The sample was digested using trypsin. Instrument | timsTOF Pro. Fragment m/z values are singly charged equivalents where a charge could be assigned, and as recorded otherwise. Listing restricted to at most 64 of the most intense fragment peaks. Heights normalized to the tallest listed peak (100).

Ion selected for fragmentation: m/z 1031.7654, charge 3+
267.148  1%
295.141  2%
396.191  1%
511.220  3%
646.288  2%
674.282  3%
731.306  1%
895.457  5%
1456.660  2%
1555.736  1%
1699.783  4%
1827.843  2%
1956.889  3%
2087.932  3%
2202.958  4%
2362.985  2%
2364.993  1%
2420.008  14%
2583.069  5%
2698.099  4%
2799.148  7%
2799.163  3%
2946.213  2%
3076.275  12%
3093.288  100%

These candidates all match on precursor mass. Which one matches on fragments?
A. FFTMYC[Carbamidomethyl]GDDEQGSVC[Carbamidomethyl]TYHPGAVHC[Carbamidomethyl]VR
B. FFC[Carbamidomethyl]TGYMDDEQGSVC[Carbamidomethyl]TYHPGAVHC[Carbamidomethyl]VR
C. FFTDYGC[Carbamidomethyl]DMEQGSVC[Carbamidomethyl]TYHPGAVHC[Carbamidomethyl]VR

Choice C (FFTDYGC[Carbamidomethyl]DMEQGSVC[Carbamidomethyl]TYHPGAVHC[Carbamidomethyl]VR).

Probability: 99%
Marked peaks: {"895.457": "y8", "1456.660": "y12", "1555.736": "y13", "1699.783": "y15", "1827.843": "y16", "1956.889": "y17", "2087.932": "y18", "2202.958": "y19", "2362.985": "y20", "2420.008": "y21", "2583.069": "y22", "2698.099": "y23", "2799.148": "y24", "2946.213": "y25", "295.141": "b2", "396.191": "b3", "511.220": "b4", "674.282": "b5", "731.306": "b6", "267.148": "a2", "646.288": "a5", "3093.288": "parent"}